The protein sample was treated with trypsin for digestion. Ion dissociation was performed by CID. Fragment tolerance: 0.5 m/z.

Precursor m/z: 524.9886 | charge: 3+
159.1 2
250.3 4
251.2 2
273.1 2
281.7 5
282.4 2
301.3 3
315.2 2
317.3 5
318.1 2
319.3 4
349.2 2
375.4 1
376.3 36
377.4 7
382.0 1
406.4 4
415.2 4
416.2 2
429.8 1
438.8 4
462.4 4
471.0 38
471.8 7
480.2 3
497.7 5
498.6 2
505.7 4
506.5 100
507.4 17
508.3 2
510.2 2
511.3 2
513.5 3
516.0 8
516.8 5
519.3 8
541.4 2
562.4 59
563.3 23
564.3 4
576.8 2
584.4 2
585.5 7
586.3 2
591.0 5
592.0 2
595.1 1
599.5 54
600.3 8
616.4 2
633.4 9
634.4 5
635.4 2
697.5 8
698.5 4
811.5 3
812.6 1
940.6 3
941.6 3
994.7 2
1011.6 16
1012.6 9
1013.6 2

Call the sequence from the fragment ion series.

Given a precursor m/z of 524.9886 and a charge of 3+, the neutral mass equals 1571.944 Da.

The y ladder begins at 19.018 (water plus a proton) and is read from the C-terminus:
y1 376.3: +357.3 = K(+229.16)
y2 562.4: +186.1 = W
y3 633.4: +71.0 = A
Delta mass, final y ion to intact peptide (MH+): 939.6 = a stretch that the mass alone does not identify

b series, N-terminal end first, starting from the mass of a proton (1.007):
b(n) 584.4: +583.4 = a stretch that the mass alone does not identify
b(n) 697.5: +113.1 = L/I
b(n) 811.5: +114.0 = N
b(n) 940.6: +129.1 = E
b(n) 1011.6: +71.0 = A
MH+ - H2O - last b ion: 543.3 = maybe K(+229.16) + W; order not shown

That gives <583.4>LNEAWK[TMT6plex]; these steps do not settle the rest. Leu and Ile weigh the same, so both are written L.

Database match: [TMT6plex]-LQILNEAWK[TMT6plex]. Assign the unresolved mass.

Gap 583.4 -> [TMT6plex]-LQI (583.390)
Calculated mass 1571.944 Da; observed 1571.944 Da.

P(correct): 99%
Annotated peaks: {"159.1": "W immonium", "281.7": "y2^2", "317.3": "y3^2", "376.3": "y1", "377.4": "y1 13C", "406.4": "b5^2", "438.8": "y5^2", "471.0": "b6^2", "506.5": "b7^2", "519.3": "parent-H2O^3", "562.4": "y2", "563.3": "y2 13C", "584.4": "b3", "599.5": "b8^2", "633.4": "y3", "697.5": "b4", "698.5": "b4 13C", "811.5": "b5", "812.6": "b5 13C", "940.6": "b6", "1011.6": "b7", "1012.6": "b7 13C"}